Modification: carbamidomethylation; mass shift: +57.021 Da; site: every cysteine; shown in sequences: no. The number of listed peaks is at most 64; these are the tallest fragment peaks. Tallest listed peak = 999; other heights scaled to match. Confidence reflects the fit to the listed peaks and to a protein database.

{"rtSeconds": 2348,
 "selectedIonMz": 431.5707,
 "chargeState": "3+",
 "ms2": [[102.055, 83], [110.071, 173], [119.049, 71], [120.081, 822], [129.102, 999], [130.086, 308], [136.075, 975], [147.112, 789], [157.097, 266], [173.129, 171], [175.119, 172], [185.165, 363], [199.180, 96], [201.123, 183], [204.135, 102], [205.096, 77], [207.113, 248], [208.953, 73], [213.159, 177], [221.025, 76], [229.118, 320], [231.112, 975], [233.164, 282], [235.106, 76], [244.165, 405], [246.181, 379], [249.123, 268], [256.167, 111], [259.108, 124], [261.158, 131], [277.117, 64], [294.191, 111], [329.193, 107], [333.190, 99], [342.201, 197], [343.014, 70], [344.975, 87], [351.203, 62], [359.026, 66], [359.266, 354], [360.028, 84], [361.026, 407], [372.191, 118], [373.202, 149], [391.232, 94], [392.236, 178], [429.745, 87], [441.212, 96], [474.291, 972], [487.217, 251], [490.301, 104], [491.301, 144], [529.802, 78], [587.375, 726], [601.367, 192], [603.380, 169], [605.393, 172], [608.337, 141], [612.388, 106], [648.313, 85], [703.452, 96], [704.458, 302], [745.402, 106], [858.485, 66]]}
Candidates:
  YASILHGSIFGK	0.99
PTMs: none
Intensity explained: 34%
Cleavages seen: 7 of 11
Matched peaks: 110.071 imm(H), 120.081 imm(F), 129.102 y1-H2O, 130.086 y1-NH3, 136.075 imm(Y), 147.112 y1, 204.135 y2, 207.113 a2, 235.106 b2, 333.190 y3-H2O, 351.203 y3, 373.202 y7++, 429.745 y8++, 529.802 y10++, 608.337 y6, 745.402 y7, 858.485 y8

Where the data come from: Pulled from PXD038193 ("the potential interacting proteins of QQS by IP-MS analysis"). Species: Arabidopsis thaliana. Recorded for this sample: material: anthers; time: flower stage 12-15; genotype: QQS overexpression (35S:QQS-GFP); extract: anti-GFP immunoprecipitation. The protease used was trypsin. Instrument: LTQ (fragmentation by HCD).